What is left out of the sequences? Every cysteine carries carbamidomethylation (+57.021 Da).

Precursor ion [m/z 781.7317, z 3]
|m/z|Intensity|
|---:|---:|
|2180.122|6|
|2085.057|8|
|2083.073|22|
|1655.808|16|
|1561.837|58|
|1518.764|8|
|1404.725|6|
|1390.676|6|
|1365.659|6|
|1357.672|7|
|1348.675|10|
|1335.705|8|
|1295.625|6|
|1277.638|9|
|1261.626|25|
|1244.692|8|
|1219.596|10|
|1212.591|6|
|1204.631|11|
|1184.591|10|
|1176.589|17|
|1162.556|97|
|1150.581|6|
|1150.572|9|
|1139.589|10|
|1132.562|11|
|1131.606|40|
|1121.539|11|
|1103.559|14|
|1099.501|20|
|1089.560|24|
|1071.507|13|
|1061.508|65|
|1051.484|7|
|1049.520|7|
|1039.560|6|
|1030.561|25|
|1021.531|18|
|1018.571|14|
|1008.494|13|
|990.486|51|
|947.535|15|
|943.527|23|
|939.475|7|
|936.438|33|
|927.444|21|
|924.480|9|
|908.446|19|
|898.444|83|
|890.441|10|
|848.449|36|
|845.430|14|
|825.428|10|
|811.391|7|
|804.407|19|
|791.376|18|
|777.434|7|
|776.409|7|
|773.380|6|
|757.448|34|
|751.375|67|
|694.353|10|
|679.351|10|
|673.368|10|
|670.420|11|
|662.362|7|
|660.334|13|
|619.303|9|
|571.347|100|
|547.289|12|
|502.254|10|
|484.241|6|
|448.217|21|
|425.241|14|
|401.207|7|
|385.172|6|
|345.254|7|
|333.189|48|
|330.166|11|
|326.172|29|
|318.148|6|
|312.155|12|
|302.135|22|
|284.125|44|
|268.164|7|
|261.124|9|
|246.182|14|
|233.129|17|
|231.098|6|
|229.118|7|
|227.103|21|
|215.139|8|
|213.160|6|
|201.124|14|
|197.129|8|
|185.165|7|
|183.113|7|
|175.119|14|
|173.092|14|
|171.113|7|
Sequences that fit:
1. YPGGTVIHNCITSWSVPEVVK, very strong, 99%
Modified residues: only the fixed ones; Bond coverage: 15 of 20; Protein: Phosphomannomutase/phosphoglucomutase (algC, A0ABY3Z534); Observed mass: 2342.173 Da; Order not fixed by the main ion series: G4-I7, P17-E18, V20-K21
Ion assignments:
mz,ion
571.347,y5
751.375,y13-NH3++
1131.606,y10
757.448,y7
326.172,int VPE
1030.561,y9
943.527,y8
2083.073,y19
1099.501,b10
233.129,a2
1655.808,y14
425.241,int VPEV
246.182,y2
1071.507,a10
670.420,y6
825.428,b8
694.353,y12-NH3++
1184.591,a11
261.124,b2
1518.764,y13
1244.692,y11
939.475,b9
345.254,y3
1049.520,b19++
1295.625,b12-H2O
2180.122,y20
1404.725,y12
1212.591,b11
318.148,b3

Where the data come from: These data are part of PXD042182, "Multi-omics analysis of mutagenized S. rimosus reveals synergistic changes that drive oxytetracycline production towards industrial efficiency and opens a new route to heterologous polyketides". Sample origin: Streptomyces rimosus subsp. rimosus. Recorded for this sample: material: cells. Digestion of the proteins employed trypsin. Acquisition instrument: Q Exactive HF. Note that fragments of known charge are reported as if singly charged.